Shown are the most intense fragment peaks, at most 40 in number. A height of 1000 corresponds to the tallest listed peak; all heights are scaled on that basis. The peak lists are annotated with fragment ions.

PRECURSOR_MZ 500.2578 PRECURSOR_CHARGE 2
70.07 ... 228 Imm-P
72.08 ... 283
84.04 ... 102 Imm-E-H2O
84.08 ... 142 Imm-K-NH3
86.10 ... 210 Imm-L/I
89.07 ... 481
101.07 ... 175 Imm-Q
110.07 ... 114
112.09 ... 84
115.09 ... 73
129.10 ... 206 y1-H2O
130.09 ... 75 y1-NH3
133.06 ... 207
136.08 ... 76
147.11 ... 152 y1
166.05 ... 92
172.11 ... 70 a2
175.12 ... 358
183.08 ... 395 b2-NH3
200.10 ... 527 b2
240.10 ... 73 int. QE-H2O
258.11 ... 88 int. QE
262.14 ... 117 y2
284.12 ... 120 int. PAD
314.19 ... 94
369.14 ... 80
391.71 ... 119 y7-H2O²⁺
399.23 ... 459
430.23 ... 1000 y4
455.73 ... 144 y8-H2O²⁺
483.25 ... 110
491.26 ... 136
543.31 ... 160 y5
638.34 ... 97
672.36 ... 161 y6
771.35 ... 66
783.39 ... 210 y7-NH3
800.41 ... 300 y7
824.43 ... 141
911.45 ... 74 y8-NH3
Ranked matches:
  AQQEIPADK (high)
Chemical formula: C42H70N12O16 | Calculated mass: 998.5033 Da | Precursor mass error: -2.2 ppm | Matched intensity: 62% | Bonds covered: 6 of 8 | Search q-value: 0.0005 | Precursor neutral mass: 998.501 Da | Residues whose order the peaks leave open: A1-Q2, P6-A7

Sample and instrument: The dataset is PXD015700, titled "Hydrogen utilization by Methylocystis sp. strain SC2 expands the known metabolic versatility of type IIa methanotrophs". Material from Methylocystis hydrogenophila was analysed. Recorded for this sample: strain: SC2; material: cells. Digestion of the proteins employed trypsin. Spectra from Q Exactive.